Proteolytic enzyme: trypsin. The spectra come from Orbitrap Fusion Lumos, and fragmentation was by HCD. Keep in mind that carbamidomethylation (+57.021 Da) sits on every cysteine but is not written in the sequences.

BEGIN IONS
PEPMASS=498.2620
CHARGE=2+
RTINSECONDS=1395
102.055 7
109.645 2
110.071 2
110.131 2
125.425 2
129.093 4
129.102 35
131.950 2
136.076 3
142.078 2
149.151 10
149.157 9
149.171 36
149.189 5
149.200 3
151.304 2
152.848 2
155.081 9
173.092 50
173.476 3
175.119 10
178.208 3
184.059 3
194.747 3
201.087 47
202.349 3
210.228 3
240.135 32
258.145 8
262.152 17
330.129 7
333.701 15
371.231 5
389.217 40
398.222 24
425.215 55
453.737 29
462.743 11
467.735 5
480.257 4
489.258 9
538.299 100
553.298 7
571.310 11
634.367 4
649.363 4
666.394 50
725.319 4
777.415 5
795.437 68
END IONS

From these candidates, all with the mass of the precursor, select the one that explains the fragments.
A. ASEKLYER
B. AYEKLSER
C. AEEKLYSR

Chosen: C (AEEKLYSR).

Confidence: 0.99
Ion assignments:
102.06	imm(E)
136.08	imm(Y)
173.09	a2+
175.12	y1+
201.09	b2+
240.14	int(EK-H2O)
258.15	int(EK)
262.15	y2+
330.13	b3+
333.70	y5++
371.23	int(EKL)
389.22	y6-H2O++
398.22	y6++
425.22	y3+
453.74	y7-H2O++
462.74	y7++
489.26	precursor-H2O++
538.30	y4+
553.30	b5-H2O+
571.31	b5+
649.36	y5-NH3+
666.39	y5+
795.44	y6+